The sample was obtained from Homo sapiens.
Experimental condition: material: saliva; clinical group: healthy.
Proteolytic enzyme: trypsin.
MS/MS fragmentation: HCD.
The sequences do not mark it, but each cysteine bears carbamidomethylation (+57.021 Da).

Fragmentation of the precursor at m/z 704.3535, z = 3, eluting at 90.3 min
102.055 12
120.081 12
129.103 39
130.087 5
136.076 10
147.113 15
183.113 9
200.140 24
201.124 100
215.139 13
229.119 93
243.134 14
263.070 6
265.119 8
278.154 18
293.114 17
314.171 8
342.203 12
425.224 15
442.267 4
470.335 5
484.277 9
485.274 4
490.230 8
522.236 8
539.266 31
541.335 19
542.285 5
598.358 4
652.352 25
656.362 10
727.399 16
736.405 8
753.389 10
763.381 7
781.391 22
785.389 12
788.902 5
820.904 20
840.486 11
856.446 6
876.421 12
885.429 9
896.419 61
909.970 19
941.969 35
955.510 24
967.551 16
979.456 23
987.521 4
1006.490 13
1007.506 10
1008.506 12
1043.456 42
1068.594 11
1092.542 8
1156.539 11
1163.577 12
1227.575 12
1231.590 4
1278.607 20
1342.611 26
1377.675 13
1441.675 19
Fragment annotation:
147.113 y1 +K
278.154 y2 +M
425.224 y3 +F
539.266 y4 +N
652.352 y5 +I
781.391 y6 +E
896.419 y7 +D
1043.456 y8 +M(ox)
522.236 y8(2+)
1156.539 y9 +L
1227.575 y10 +A
1342.611 y11 +D
1441.675 y12 +V
785.389 y13(2+) +K
820.904 y14(2+) +A
885.429 y15(2+) +E
941.969 y16(2+) +L
1006.490 y17(2+) +E
229.119 b2 +VE
342.203 b3 +L
542.285 b5 +EA
955.510 b9
1068.594 b10 +L
129.103 y1-18
130.087 y1-17
763.381 y6-18
979.456 y8-64
490.230 y8-64(2+)
1092.542 y9-64
1163.577 y10-64
1278.607 y11-64
1377.675 y12-64
753.389 y13-64(2+)
788.902 y14-64(2+)
876.421 y15-18(2+)
909.970 y16-64(2+)
201.124 a2
200.140 int(AK)
215.139 int(EL-28)
243.134 int(EL)
263.070 int(M(ox)D)
314.171 int(LEA)
442.267 int(LEAK)
102.055 E immonium
120.081 F immonium
Interpretation: VELEAKVDALM(ox)DEINFMK (high, 99%)
Mods: oxidation on M11
Elemental formula: C92H151N21O31S2
Calculated monoisotopic mass: 2110.0326 Da
Mass error: +2.9 ppm
Taxon: Homo sapiens
Observed mass: 2110.039 Da
Residues the ladder does not order: none